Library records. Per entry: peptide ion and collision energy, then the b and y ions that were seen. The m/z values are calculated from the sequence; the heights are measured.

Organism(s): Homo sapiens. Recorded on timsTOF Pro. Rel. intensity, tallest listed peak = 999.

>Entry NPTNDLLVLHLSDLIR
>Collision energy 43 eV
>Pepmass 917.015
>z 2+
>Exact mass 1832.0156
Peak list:
542.221:222 <b5+>
603.346:389 <y5+>
655.305:586 <b6+>
716.430:709 <y6+>
768.389:999 <b7+>
853.489:271 <y7+>
867.457:197 <b8+>
966.573:321 <y8+>
1065.641:142 <y9+>
1178.726:395 <y10+>
1230.684:370 <b11+>
1317.716:345 <b12+>
1520.880:253 <y13+>

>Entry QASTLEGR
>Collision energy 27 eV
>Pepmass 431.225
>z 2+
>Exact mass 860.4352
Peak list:
361.183:593 <y3+>
474.267:525 <y4+>
575.315:474 <y5+>
630.309:553 <b6+>
662.347:999 <y6+>
733.384:446 <y7+>

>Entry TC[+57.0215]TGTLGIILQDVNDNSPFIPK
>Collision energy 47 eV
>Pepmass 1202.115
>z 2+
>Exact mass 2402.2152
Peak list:
357.250:999 <y3+>
521.202:726 <b5+>
601.371:882 <y5+>
634.286:679 <b6+>
688.403:898 <y6+>
691.308:515 <b7+>
804.392:554 <b8+>
917.473:515 <y8+>
917.476:86 <b9+>
1030.560:140 <b10+>
1031.516:539 <y9+>
1130.584:734 <y10+>
1158.619:546 <b11+>
1245.611:336 <y11+>
1373.670:780 <y12+>
1486.754:656 <y13+>
1486.757:289 <b14+>

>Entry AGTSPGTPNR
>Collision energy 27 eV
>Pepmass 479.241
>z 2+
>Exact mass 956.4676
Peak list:
386.215:799 <y3+>
414.198:999 <b5+>
544.284:913 <y5+>
641.337:966 <y6+>
728.369:646 <y7+>
783.363:306 <b9+>
886.438:686 <y9+>

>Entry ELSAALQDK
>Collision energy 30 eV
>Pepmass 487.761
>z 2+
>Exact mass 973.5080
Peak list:
262.140:304 <y2+>
390.198:490 <y3+>
503.282:799 <y4+>
574.320:657 <y5+>
645.357:999 <y6+>
732.389:809 <y7+>

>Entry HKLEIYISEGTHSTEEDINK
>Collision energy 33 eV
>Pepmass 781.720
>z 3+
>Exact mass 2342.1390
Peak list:
131.081:73 <y2++>
261.156:845 <y2+>
266.161:877 <b2+>
374.240:739 <y3+>
508.288:828 <b4+>
615.784:942 <y11++>
680.305:999 <y12++>
704.865:772 <b12++>
723.821:779 <y13++>
748.381:195 <b13++>
848.400:495 <y7+>
935.432:268 <y8+>
985.461:812 <b17++>
1039.500:796 <y18++>
1099.024:235 <b19++>
1103.547:699 <y19++>
1173.538:617 <y10+>
1446.634:755 <y13+>

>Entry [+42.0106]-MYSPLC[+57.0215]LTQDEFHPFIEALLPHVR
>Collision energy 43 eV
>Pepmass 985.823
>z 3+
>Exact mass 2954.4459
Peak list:
337.122:154 <b2+>
424.154:390 <b3+>
508.299:894 <y4+>
621.383:569 <y5+>
634.291:414 <b5+>
934.547:309 <y8+>
1008.453:755 <b8+>
1025.031:779 <y17++>
1047.631:723 <y9+>
1161.589:650 <y19++>
1224.584:934 <b20++>
1266.657:699 <y21++>
1291.752:999 <y11+>
1310.173:390 <y22++>

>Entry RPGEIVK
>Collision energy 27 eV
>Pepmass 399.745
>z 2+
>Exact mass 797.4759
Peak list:
254.161:420 <b2+>
440.225:999 <b4+>
553.309:783 <b5+>
642.382:380 <y6+>
652.378:301 <b6+>